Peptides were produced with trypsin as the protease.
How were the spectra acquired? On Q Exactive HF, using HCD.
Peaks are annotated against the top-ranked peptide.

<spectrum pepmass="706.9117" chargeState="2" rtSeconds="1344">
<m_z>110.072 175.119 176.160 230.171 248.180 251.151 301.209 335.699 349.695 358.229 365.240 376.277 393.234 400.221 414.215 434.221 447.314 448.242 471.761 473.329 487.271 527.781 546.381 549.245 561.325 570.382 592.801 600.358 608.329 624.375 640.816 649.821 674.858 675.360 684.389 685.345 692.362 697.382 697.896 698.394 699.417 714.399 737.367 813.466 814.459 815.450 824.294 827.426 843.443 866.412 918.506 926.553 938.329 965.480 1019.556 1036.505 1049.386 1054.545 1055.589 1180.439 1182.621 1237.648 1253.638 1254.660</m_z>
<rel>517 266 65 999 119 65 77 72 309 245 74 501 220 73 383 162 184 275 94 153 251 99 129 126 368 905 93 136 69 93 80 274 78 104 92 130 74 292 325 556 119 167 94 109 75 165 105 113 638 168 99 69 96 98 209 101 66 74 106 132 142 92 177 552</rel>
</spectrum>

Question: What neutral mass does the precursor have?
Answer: 1411.809 Da, calculated as (m/z − 1.00728) × 2.

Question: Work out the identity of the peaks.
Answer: 376.277 (y1), 473.329 (y2), 570.382 (y3), 813.466 (y5), 926.553 (y6), 1055.589 (y7), 358.229 (b1), 487.271 (b2), 600.358 (b3), 714.399 (b4), 843.443 (b5), 815.450 (a5), 698.394 (parent-17^2+), 230.171 (whole tag)

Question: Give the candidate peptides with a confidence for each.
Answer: [TMT6plex]-QELNEPPK[TMT6plex] 99%